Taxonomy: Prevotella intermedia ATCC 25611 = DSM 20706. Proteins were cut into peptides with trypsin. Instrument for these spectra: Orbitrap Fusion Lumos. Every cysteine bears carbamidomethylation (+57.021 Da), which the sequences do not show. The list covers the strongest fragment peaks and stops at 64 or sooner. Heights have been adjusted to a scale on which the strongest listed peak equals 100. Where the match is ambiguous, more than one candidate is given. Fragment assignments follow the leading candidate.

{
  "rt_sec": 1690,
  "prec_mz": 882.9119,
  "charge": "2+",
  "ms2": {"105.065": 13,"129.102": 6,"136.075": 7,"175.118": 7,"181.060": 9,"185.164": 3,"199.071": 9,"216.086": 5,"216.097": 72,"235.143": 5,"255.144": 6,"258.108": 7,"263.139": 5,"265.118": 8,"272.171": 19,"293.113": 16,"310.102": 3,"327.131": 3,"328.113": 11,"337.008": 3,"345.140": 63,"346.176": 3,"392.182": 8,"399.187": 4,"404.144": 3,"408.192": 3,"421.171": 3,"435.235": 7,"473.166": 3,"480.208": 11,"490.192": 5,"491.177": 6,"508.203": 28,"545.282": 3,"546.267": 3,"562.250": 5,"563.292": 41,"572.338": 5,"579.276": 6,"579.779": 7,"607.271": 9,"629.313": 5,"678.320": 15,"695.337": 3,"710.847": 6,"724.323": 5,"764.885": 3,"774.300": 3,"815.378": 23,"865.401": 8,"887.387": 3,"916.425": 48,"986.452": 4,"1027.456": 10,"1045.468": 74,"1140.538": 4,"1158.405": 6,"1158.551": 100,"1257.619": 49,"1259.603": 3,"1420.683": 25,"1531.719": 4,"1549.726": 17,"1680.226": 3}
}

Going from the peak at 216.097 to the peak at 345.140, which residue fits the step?
Measured gap 129.043 versus residue mass 129.043: a match to glutamate (E).

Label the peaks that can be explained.
175.118 [y1]; 272.171 [y2]; 435.235 [y3]; 563.292 [y4]; 678.320 [y5]; 815.378 [y6]; 916.425 [y7]; 1045.468 [y8]; 1158.551 [y9]; 579.779 [y9++]; 1257.619 [y10]; 629.313 [y10++]; 1420.683 [y11]; 710.847 [y11++]; 1549.726 [y12]; 216.097 [b2]; 345.140 [b3]; 508.203 [b4]; 607.271 [b5]; 255.144 [y2-NH3]; 545.282 [y4-H2O]; 546.267 [y4-NH3]; 1027.456 [y8-H2O]; 1140.538 [y9-H2O]; 1531.719 [y12-H2O]; 199.071 [b2-NH3]; 327.131 [b3-H2O]; 328.113 [b3-NH3]; 490.192 [b4-H2O]; 491.177 [b4-NH3]; 480.208 [a4]; 579.276 [a5]; 235.143 [YV-CO internal]; 258.108 [QE internal]; 263.139 [YV internal]; 265.118 [EY-CO internal]; 293.113 [EY internal]; 392.182 [EYV internal]; 421.171 [QEY internal]; 136.075 [imm(Y)]

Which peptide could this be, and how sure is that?
SQEYVIETHDQYPR (99%)

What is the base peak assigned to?
You are looking at y9 at m/z 1158.551, which corresponds to the last 9 residues (IETHDQYPR), charge 1+.

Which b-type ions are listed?
b2, b3, b4 and b5.

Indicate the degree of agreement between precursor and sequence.
The calculated m/z comes out at 882.9130, for an error of -1.3 ppm.

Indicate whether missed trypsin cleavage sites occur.
It has none.